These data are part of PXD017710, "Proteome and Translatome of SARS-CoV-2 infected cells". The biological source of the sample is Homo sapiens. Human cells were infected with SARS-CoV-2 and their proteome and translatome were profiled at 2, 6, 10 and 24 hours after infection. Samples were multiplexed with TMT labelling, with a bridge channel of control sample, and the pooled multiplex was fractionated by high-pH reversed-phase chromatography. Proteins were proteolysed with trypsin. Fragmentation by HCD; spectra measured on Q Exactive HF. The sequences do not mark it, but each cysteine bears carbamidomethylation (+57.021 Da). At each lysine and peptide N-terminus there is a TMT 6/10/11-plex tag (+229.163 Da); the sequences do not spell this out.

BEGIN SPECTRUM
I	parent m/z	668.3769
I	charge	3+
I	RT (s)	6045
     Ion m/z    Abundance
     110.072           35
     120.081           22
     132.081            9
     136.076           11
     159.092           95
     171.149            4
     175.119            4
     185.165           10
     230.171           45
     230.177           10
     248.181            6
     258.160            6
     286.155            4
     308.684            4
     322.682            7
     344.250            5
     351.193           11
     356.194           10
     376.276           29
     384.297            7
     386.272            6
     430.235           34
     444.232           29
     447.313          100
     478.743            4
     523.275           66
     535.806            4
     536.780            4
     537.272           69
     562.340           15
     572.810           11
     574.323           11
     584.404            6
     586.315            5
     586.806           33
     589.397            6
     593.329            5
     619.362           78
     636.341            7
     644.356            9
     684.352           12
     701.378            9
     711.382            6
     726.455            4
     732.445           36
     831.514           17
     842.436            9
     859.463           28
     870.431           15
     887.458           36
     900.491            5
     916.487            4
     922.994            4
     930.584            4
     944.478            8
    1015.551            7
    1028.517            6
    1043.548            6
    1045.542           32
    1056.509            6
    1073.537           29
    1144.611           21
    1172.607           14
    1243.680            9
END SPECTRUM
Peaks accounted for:
m/z 376.276: y1
m/z 447.313: y2
m/z 562.340: y3
m/z 619.362: y4
m/z 732.445: y5
m/z 831.514: y6
m/z 930.584: y7
m/z 386.272: b1
m/z 258.160: b2 2+
m/z 644.356: b3
m/z 322.682: b3 2+
m/z 701.378: b4
m/z 351.193: b4 2+
m/z 887.458: b5
m/z 444.232: b5 2+
m/z 1073.537: b6
m/z 537.272: b6 2+
m/z 1172.607: b7
m/z 586.806: b7 2+
m/z 636.341: b8 2+
m/z 684.352: b4-NH3
m/z 870.431: b5-NH3
m/z 1056.509: b6-NH3
m/z 859.463: a5
m/z 1045.542: a6
m/z 1144.611: a7
m/z 286.155: int. WV
m/z 159.092: imm. W
m/z 230.171: whole tag
Candidates:
#1 REEGWWVVIGDAK	almost certain, 99%
Mods: only the fixed ones
Intensity explained: 69%
Backbone bonds with an ion: 12 of 12
Protein: U5 small nuclear ribonucleoprotein 200 kDa helicase (SNRNP200, O75643)
Observed mass: 2002.109 Da
Order not shown by the fragments: none